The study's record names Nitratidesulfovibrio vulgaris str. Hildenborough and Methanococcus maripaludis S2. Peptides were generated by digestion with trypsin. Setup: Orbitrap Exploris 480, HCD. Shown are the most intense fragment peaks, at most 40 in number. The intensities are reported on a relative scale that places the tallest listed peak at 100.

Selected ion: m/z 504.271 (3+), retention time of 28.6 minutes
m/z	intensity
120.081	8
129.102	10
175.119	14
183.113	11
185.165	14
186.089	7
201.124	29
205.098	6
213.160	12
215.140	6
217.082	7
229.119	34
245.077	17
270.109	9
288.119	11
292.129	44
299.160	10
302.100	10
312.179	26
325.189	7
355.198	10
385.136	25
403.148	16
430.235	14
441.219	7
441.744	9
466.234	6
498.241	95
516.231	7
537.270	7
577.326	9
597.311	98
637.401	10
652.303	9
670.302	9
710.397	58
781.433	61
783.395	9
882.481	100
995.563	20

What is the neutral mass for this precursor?
1509.791 Da [(m/z − 1.00728) × 3].

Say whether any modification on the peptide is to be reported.
Nope.

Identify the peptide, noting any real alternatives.
IDEGTITAIVGEHR (near certain)

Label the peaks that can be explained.
mz,ion
175.119,y1
312.179,y2
441.219,y3
498.241,y4
597.311,y5
299.160,y5^2
710.397,y6
781.433,y7
882.481,y8
441.744,y8^2
995.563,y9
577.326,y11^2
229.119,b2
516.231,b5
783.395,b8-18
201.124,a2
185.165,internal IV-28
213.160,internal IV
215.140,internal TI
217.082,internal DE-28
245.077,internal DE
270.109,internal EGT-18
288.119,internal EGT
302.100,internal DEG
403.148,internal DEGT